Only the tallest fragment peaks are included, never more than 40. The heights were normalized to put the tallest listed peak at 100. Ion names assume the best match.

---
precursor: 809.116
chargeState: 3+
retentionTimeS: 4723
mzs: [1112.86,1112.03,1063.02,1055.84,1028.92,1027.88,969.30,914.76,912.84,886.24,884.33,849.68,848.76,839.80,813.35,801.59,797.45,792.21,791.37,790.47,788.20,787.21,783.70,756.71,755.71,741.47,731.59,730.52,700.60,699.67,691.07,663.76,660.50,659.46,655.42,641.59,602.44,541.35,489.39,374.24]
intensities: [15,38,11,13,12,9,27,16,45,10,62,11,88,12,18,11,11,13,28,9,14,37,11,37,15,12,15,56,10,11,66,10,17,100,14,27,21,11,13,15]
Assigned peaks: y4+ at 489.39, y5+ at 602.44, y6+ at 659.46, y7+ at 730.52, y8+ at 801.59, y9+ at 914.76, y14++ at 699.67, y17++ at 886.24, y21++ at 1063.02, b6+ at 541.35, b7+ at 655.42, b16++ at 813.35, b17++ at 848.76, b18++ at 884.33, b19++ at 912.84, b20++ at 969.30, b14-H2O++ at 691.07, b17-H2O++ at 839.80, y6+ M+1 at 660.50, y7+ M+1 at 731.59
Shortlist:
* SVDPAANPYLALSVLLAAGLD[+57.0215]GIK [65%]
Neutral mass: 2424.326 Da

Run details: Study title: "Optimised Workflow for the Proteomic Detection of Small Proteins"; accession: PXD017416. Sample organism: Bacillus subtilis subsp. subtilis str. 168. Sample details: strain: 168 trp+; material: cells (intracellular proteins); extract: Lys-C digest; method: LTQ Orbitrap Elite, CID. MS/MS fragmentation: CID. Fragment m/z values are accurate only to about 0.5.